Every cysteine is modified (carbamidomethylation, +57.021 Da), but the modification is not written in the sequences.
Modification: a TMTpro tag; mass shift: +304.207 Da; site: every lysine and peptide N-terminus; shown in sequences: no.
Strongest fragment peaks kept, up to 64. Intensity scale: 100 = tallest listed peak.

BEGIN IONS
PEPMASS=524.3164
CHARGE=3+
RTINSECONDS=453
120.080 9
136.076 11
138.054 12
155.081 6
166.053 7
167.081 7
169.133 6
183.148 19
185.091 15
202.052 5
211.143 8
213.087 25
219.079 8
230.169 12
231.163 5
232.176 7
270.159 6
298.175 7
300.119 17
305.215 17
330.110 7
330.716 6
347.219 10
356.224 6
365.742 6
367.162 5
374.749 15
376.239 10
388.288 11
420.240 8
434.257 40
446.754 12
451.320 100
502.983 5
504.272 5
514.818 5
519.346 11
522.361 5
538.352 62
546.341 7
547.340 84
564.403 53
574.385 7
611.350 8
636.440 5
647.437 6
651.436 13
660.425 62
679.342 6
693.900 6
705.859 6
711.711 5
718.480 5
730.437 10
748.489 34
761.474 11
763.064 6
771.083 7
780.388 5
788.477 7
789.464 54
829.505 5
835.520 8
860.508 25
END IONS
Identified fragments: y1 at 451.32, y2 at 564.40, y3++ at 356.22, b1 at 434.26, b2 at 547.34, b3 at 660.43, b4 at 789.46, b5 at 860.51, y3-CH4SO at 647.44, y4-CH4SO at 718.48, a2 at 519.35, a4 at 761.47, parent-CH4SO+++ at 502.98, internal-AM(+15.99) at 219.08, tag ion at 305.22
Possible identities:
  EIIEAM(+15.99)LK, probability 99%
PTMs: oxidation on M6
Chemical formula: C58[13C]14H125N11[15N]4O20S
Theoretical neutral mass: 1569.9297 Da
Mass error: -1.5 ppm
Observed mass: 1569.927 Da

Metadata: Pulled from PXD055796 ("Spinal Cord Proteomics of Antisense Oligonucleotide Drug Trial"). Sample from Homo sapiens. Sample details: run type: fraction series; material: spinal cord tissue; extract: high-pH reversed-phase peptide fraction; fraction: 05. Enzyme used for proteolysis: trypsin. Fragmentation: HCD; instrument: Orbitrap Astral.